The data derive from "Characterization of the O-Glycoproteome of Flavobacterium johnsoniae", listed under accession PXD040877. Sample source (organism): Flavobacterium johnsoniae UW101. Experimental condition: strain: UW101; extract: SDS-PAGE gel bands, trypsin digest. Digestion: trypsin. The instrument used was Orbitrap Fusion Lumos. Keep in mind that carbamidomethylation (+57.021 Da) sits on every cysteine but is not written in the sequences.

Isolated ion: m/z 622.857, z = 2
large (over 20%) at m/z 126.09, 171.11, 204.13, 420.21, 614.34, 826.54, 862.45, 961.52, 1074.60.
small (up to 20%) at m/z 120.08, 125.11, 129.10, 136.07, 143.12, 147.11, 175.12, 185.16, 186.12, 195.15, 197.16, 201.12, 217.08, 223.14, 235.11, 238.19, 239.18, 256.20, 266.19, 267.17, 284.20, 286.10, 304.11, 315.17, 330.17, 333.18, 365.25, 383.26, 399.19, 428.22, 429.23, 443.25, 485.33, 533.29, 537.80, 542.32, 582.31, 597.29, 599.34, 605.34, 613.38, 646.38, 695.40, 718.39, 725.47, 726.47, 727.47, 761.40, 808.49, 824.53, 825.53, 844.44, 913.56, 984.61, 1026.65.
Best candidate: [Acetyl]-KLVTDLLSEGK (prob. 0.90)
Mods: acetylation on the N-terminus
Theoretical neutral mass: 1243.7024 Da
Bond coverage: 10 of 10
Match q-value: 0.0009
Observed mass: 1243.699 Da
Peak identities: 129.10: y1-H2O, 143.12: a1, 147.11: y1, 171.11: b1, 186.12: y2-H2O, 201.12: int(VT), 204.13: y2, 217.08: int(TD), 256.20: a2, 266.19: b2-H2O, 267.17: b2-NH3, 284.20: b2, 315.17: y3-H2O, 330.17: int(TDL), 333.18: y3, 365.25: b3-H2O, 383.26: b3, 420.21: y4, 429.23: int(LVTD), 443.25: int(TDLL), 533.29: y5, 537.80: y10++, 582.31: b5-NH3, 599.34: b5, 614.34: prec-NH3++, 646.38: y6, 695.40: b6-NH3, 761.40: y7, 808.49: b7-NH3, 844.44: y8-H2O, 862.45: y8, 961.52: y9, 1074.60: y10